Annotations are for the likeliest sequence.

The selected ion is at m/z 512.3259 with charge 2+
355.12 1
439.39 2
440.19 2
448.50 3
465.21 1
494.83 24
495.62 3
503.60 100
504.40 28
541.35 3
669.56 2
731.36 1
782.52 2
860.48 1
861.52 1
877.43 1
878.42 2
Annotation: y4 = 541.35, y5 = 669.56, y6 = 782.52, y7 2+ = 448.50, y7-NH3 = 878.42, prec-H2O 2+ = 503.60
Possible identities:
  QLIKHKEK: 99%
Mods: none; Molecular formula: C46H82N14O12; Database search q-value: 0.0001; Precursor neutral mass: 1022.637 Da; Residues the ladder does not order: H5-K8

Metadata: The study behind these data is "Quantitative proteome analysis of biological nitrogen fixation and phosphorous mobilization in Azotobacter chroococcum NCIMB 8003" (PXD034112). Sample conditions: organism: Azotobacter chroococcum; strain: NCIMB 8003; material: cells. The protease used was trypsin. The instrument was Orbitrap Fusion, and the fragmentation method was CID. Low-resolution MS/MS; allow 0.5 m/z on fragment masses.